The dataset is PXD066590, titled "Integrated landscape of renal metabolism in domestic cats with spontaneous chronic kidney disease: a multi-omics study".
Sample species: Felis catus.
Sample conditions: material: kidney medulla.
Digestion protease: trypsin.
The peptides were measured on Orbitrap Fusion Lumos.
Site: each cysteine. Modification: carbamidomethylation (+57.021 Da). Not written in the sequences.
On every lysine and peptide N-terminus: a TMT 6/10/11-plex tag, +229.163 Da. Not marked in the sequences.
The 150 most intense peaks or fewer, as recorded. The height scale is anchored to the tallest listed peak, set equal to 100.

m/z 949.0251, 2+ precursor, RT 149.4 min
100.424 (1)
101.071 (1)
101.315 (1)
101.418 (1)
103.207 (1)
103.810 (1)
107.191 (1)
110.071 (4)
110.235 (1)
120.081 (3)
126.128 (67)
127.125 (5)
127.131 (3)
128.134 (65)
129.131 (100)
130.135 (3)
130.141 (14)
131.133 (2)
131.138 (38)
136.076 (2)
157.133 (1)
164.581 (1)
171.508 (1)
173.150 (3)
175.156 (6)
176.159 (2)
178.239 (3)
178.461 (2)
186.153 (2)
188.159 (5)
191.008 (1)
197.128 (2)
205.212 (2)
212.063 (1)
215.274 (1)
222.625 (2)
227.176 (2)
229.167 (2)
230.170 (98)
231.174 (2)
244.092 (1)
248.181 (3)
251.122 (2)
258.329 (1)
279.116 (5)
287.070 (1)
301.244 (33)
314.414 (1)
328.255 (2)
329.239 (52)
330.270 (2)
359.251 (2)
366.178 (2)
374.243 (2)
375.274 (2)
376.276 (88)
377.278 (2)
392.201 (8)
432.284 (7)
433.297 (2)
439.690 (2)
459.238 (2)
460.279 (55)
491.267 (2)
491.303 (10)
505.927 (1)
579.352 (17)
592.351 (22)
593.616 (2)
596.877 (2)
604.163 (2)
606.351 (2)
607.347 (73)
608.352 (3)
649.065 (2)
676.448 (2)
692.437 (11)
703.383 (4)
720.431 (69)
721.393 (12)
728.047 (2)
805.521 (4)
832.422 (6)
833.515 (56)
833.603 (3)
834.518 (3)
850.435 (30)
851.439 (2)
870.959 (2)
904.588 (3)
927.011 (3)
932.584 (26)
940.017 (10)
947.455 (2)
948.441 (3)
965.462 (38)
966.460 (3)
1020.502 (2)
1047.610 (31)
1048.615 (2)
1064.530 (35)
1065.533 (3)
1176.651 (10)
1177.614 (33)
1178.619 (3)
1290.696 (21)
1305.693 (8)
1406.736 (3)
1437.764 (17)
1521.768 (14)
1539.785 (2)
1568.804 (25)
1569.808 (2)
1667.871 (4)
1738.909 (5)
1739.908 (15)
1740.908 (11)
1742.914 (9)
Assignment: VMFLLVDEETDK
Confidence: 99%
Mods: only the fixed ones | Precursor error: +1.9 ppm | Bonds covered: 11 of 11 | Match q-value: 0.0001 | Precursor neutral mass: 1896.036 Da
Peaks accounted for: 120.081 = imm(F); 126.128 = reporter; 127.125 = reporter; 127.131 = reporter; 128.134 = reporter; 129.131 = reporter; 130.135 = reporter; 130.141 = reporter; 131.133 = reporter; 131.138 = reporter; 227.176 = int. LL; 230.170 = whole tag; 231.174 = whole tag isotope; 251.122 = int. MF-CO; 279.116 = int. MF; 301.244 = a1; 329.239 = b1; 359.251 = y1-NH3; 374.243 = int. FLL; 376.276 = y1; 377.278 = y1 isotope; 392.201 = int. MFL; 432.284 = a2; 460.279 = b2; 491.303 = y2; 579.352 = a3; 592.351 = y3; 607.347 = b3; 608.352 = b3 isotope; 692.437 = a4; 703.383 = y4-H2O; 720.431 = b4; 721.393 = y4; 805.521 = a5; 832.422 = y5-H2O; 833.515 = b5; 834.518 = b5 isotope; 850.435 = y5; 851.439 = y5 isotope; 904.588 = a6; 932.584 = b6; 940.017 = parent-H2O^2+; 965.462 = y6; 966.460 = y6 isotope; 1047.610 = b7; 1048.615 = b7 isotope; 1064.530 = y7; 1065.533 = y7 isotope; 1176.651 = b8; 1177.614 = y8; 1178.619 = y8 isotope; 1290.696 = y9; 1305.693 = b9; 1406.736 = b10; 1437.764 = y10; 1521.768 = b11; 1568.804 = y11; 1569.808 = y11 isotope